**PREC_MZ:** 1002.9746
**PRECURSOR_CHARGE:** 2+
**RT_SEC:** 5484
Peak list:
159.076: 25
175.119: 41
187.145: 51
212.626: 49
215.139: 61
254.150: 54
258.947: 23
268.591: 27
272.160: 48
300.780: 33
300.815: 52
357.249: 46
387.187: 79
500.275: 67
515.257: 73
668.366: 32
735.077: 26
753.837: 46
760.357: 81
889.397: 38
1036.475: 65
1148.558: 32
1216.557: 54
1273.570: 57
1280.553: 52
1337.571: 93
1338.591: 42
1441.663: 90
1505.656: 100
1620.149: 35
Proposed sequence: ITGLDPAGPM[+15.9949]FEGTSPNER, 99%
Molecular formula: C85H133N23O31S
Mass error: +4.4 ppm
Source protein: Hepatic triacylglycerol lipase (Lipc, P07867)
Organism: Rattus norvegicus
Measured neutral mass: 2003.935 Da
Order not shown by the fragments: I1-T2, L4-D5, P6-A7, P9-M10, G13-S15, P16-E18
Annotated peaks:
159.076	int. TG
175.119	y1
187.145	a2
215.139	b2
254.150	b3-H2O
272.160	b3
387.187	int. TGLD
500.275	b5
515.257	y4
668.366	b7
760.357	y7
889.397	y8
1036.475	y9
1216.557	y11-CH4SO
1280.553	y11
1337.571	y12
1441.663	y14-CH4SO
1505.656	y14

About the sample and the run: Sample source (organism): Rattus norvegicus. The sample: strain: Sprague-Dawley; material: liver; treatment: none (standard diet alone); dose: 0 mg/kg body weight; medium: standard diet; time: 12 weeks. Proteins were cut into peptides with trypsin. The instrument in this experiment was Q Exactive; ions were fragmented by HCD.